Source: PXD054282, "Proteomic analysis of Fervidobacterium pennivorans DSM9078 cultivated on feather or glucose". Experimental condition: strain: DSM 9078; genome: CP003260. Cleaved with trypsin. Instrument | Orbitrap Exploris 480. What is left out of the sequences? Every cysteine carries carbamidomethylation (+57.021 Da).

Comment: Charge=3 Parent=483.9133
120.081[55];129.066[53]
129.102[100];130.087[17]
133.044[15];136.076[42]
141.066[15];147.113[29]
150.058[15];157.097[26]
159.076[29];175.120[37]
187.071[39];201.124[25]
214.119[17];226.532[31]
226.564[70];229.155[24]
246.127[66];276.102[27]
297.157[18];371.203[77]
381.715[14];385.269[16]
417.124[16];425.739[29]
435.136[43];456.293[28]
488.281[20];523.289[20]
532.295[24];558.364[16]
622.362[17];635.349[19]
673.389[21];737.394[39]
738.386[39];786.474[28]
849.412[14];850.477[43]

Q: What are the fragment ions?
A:
147.113  y1
523.289  y4
622.362  y5
737.394  y6
850.477  y7
425.739  y7^2+
532.295  y10^2+
129.066  b2
129.102  y1-H2O
130.087  y1-NH3
558.364  y5-CH4SO
673.389  y6-CH4SO
786.474  y7-CH4SO
214.119  int GGV

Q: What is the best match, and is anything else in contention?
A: AGEEGGVLDVTM[Oxidation]KK [near certain, 99%]

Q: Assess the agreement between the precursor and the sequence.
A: From the calculated m/z, 483.9133, an error of 0.0 ppm follows.

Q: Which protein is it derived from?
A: Type II secretory pathway, component PulF (Ferpe_1670, H9UDY5), residues 149 to 162.